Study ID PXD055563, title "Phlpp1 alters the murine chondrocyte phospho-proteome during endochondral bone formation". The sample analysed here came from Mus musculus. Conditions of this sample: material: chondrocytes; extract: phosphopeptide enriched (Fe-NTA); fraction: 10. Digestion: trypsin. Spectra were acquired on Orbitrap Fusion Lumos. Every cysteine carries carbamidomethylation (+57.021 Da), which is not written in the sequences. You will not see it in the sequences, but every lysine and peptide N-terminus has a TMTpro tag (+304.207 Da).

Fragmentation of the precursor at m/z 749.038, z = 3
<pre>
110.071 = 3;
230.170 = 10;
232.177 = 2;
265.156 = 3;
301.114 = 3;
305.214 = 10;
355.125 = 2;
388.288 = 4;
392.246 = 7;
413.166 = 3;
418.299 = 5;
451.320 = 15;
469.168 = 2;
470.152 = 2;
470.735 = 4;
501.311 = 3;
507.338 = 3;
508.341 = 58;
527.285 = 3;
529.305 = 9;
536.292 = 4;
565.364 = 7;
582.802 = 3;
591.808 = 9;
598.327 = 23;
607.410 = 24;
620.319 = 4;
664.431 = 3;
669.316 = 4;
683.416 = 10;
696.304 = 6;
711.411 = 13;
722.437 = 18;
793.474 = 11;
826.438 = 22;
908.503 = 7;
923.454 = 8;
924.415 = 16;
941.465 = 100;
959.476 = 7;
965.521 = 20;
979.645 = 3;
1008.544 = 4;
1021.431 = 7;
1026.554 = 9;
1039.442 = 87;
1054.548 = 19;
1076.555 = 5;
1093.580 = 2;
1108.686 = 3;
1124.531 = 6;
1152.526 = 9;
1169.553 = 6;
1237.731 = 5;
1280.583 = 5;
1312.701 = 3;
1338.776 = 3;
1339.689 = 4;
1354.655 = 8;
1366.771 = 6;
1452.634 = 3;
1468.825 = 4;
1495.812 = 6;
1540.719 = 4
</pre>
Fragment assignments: {"y1 +K": 451.320, "y2 +G": 508.341, "y3 +V": 607.410, "y4 +D": 722.437, "y5 +A": 793.474, "y6 +D": 908.503, "y7 +G": 965.521, "y8 +Q": 1093.580, "b1 +S": 392.246, "b2 +H": 529.305, "b2 2+": 265.156, "b3 +S[+79.9663]": 696.304, "b5 +LD": 924.415, "b6 +D": 1039.442, "b7 +L": 1152.526, "b8 +Q": 1280.583, "b10 +GD": 1452.634, "y8-NH3": 1076.555, "b3-H3PO4": 598.327, "b4-H3PO4": 711.411, "b5-H3PO4": 826.438, "b6-H3PO4": 941.465, "b6-H2O": 1021.431, "b7-H3PO4": 1054.548, "b8-H3PO4 2+": 591.808, "b9-H3PO4 2+": 620.319, "b10-H3PO4": 1354.655, "b12-H3PO4": 1540.719, "a2": 501.311, "a7": 1124.531, "QGD internal": 301.114, "immonium H": 110.071, "intact tag": 305.214}
Peptide call: SHS[+79.9663]LDDLQGDADVGK
Posterior probability: 0.99
Mods: phosphorylation on S3
Elemental formula: C79[13C]14H152N21[15N]4O36P
Bonds covered: 13 of 14
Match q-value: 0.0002
Protein's organism: Mus musculus
Residues whose order the peaks leave open: L4-D5